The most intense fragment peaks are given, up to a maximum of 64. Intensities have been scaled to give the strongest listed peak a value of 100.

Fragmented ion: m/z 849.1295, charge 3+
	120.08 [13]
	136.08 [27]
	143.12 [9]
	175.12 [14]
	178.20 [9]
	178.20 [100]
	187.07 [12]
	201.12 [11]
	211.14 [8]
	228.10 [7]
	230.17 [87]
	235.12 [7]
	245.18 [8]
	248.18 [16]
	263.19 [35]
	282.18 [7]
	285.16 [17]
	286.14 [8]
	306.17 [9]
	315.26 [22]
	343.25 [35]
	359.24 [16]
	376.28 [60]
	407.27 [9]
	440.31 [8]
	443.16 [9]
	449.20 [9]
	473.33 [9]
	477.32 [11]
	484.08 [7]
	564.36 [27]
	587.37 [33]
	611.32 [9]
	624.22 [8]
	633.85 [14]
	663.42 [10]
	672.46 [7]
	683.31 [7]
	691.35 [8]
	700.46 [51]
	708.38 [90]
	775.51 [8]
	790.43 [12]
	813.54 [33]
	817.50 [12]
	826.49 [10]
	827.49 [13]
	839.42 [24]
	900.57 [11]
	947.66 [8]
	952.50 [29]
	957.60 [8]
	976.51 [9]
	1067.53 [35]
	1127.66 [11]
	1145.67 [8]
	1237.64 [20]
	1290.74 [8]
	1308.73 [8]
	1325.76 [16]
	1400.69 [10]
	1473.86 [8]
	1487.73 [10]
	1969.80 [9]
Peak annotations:
- y1 +R, 175.12
- y3 +LA, 359.24
- y5 +HD, 611.32
- y5^2, 306.17
- y6 +P, 708.38
- y7 +M, 839.42
- y8 +L, 952.50
- y9 +D, 1067.53
- y10 +K[Acetyl], 1237.64
- y11 +Y, 1400.69
- y12 +S, 1487.73
- b1 +[TMT6plex]-I, 343.25
- b2 +P, 440.31
- b3 +F, 587.37
- b4 +L, 700.46
- b5 +L, 813.54
- b6 +S, 900.57
- b7 +G, 957.60
- b9 +TS, 1145.67
- b10 +Y, 1308.73
- y6-17, 691.35
- b9-18, 1127.66
- b10-18, 1290.74
- a1, 315.26
- a4, 672.46
- LS internal, 201.12
- PH internal, 235.12
- K[Acetyl]D internal, 286.14
- YK[Acetyl]D internal, 449.20
- immonium F, 120.08
- immonium Y, 136.08
- immonium K(ac), 143.12
- whole tag, 230.17
Proposed peptides:
  [TMT6plex]-IPFLLSGTSYK[Acetyl]DLMPHDLAR, probability 0.90
Chemical formula: C114[13C]4H186N27[15N]O32S | Calculated monoisotopic mass: 2544.3613 Da | Precursor mass error: +2.1 ppm | Matched intensity: 58% | Species: Mus musculus | Precursor neutral mass: 2544.367 Da

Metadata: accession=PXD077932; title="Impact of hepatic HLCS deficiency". The sample was taken from Mus musculus. Sample conditions: run type: fraction series; material: liver; genotype: Hlcs floxed; time: 24 h fasted; tmt mix: eGFP-injected control and iCre-injected Hlcs liver knockout; fraction: 24. Proteolytic enzyme: trypsin. Fragmentation by HCD; spectra measured on Orbitrap Fusion Lumos.